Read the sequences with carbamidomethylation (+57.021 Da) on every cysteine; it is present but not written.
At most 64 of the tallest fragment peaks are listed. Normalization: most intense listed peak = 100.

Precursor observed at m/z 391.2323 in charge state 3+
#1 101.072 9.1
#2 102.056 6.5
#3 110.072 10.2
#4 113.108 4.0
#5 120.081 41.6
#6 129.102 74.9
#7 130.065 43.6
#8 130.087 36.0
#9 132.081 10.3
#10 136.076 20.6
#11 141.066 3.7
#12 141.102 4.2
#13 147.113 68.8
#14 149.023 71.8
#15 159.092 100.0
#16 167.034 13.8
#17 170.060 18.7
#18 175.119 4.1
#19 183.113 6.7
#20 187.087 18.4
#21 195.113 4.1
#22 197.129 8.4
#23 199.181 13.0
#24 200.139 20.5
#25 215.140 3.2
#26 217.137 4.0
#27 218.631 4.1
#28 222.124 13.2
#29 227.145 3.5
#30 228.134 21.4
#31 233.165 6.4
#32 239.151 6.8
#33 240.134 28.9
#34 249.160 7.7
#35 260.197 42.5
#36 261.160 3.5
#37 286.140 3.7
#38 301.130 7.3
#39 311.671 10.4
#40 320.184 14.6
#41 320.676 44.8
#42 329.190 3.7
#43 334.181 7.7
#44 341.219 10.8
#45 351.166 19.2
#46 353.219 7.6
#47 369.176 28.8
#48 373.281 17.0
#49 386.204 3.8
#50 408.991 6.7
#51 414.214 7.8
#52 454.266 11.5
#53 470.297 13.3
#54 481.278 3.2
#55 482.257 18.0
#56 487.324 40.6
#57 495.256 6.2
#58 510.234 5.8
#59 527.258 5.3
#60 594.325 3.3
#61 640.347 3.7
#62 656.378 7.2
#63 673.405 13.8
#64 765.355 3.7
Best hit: QKELWNLLK [0.99]
Modifications: none; Theoretical neutral mass: 1170.6761 Da; Intensity explained: 59%; Bonds covered: 6 of 8; Protein match: Inhibitor of nuclear factor kappa-B kinase subunit beta (IKBKB, O14920); Precursor neutral mass: 1170.675 Da
Peak annotations: y(1) at 147.113, y(2) at 260.197, y(3) at 373.281, y(4) at 487.324, y(5) at 673.405, b(3) at 386.204, y(1)-H2O at 129.102, y(1)-NH3 at 130.087, y(4)-NH3 at 470.297, y(5)-NH3 at 656.378, b(2)-H2O at 239.151, b(2)-NH3 at 240.134, b(2)-H2O 2+ at 120.081, b(3)-NH3 at 369.176, b(4)-H2O at 481.278, b(4)-NH3 at 482.257, b(5)-H2O 2+ at 334.181, a(1) at 101.072, int NL-CO at 200.139, int NL at 228.134, int WN at 301.130, int NLL at 341.219, int LWN at 414.214, E immonium at 102.056, W immonium at 159.092

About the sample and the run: The material is from Homo sapiens. Sample details: material: kidney tissue; method: LC-MS/MS, Q Exactive HF. The digestion used trypsin. Frag. method: HCD.